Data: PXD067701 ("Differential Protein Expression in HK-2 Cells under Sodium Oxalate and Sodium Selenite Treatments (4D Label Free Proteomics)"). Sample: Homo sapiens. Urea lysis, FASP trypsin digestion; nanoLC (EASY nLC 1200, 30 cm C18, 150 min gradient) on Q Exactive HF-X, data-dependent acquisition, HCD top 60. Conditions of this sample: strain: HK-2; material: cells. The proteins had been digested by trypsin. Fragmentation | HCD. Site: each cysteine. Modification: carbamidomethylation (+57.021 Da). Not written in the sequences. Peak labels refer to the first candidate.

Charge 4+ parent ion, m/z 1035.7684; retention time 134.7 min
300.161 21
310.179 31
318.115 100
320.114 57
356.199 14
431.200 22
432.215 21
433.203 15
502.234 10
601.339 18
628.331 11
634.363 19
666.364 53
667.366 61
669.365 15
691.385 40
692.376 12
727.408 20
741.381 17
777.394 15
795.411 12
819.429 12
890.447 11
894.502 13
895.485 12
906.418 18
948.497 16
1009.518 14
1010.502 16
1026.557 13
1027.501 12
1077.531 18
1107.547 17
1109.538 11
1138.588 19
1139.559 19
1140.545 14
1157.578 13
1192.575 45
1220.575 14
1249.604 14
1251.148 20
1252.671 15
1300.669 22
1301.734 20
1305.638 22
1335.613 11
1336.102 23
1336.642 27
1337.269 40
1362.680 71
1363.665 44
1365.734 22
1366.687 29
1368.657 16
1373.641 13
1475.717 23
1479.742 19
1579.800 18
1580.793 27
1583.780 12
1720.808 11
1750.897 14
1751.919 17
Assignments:
310.179  y2+
634.363  y5+
691.385  y6+
819.429  y7+
948.497  y8+
1077.531  y9+
1192.575  y10+
1305.638  y11+
1362.680  y12+
1475.717  y13+
300.161  b3+
628.331  b6+
727.408  b7+
890.447  b8+
1720.808  b15+
Best candidate: IADISQVYTQNAEMRPLGCCMILIGIDEEQGPQVYK
Assignment confidence: 0.90
PTMs: only the fixed ones
Chemical formula: C178H287N47O58S4
Calculated monoisotopic mass: 4138.9836 Da
Intensity explained: 26%
Bond coverage: 15 of 35
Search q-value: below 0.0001
Observed mass: 4139.044 Da
Order not shown by the fragments: I1-D3, I4-Q6, T9-R15, P16-L23, P32-V34, Y35-K36